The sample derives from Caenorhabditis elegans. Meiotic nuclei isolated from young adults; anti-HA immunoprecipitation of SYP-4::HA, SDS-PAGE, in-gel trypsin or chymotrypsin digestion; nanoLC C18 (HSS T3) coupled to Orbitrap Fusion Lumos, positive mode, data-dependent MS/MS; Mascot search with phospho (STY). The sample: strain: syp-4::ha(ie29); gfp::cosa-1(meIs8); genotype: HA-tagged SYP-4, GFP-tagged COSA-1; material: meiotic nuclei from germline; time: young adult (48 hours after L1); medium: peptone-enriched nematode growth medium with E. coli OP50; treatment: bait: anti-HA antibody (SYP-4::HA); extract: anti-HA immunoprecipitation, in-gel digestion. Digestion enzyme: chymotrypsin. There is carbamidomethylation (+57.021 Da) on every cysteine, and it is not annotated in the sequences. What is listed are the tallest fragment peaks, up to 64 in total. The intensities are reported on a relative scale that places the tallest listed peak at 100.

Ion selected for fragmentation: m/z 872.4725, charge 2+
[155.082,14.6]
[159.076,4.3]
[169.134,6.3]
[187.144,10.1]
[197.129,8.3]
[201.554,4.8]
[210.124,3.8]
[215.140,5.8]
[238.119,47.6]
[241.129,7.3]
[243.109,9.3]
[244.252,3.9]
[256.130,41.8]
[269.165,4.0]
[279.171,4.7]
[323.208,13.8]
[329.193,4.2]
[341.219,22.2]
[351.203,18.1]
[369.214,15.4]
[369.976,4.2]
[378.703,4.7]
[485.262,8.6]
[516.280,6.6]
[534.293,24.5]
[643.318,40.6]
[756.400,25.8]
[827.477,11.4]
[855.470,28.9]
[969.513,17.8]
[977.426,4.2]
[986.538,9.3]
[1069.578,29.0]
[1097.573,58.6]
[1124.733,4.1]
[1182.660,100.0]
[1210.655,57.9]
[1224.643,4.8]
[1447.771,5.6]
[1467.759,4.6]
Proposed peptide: TRAQADLVNQLPGTIF
Chance of being right: 99%
Elemental formula: C77H126N22O24 | Error: -0.6 ppm | Intensity explained: 84% | Cleavages seen: 8 of 15 | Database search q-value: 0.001 | Protein match: Carboxypeptidase (CELE_Y16B4A.2, K8ESM2) | Organism: Caenorhabditis elegans | Stretches of unproven order: T1-A3, Q4-D6, P12-T14, I15-F16
What each peak is: 155.082 internal PG | 159.076 internal GT | 187.144 internal TI-CO | 197.129 internal TI-H2O | 215.140 internal TI | 238.119 internal PGT-H2O | 241.129 b2-NH3 | 243.109 internal NQ | 256.130 internal PGT | 279.171 y2 | 329.193 b3 | 369.214 internal LPGT | 485.262 b9++ | 516.280 y5-H2O | 534.293 y5 | 643.318 b6 | 756.400 b7 | 827.477 a8 | 855.470 b8 | 969.513 b9 | 1069.578 a10 | 1097.573 b10 | 1182.660 a11 | 1210.655 b11 | 1447.771 b14-H2O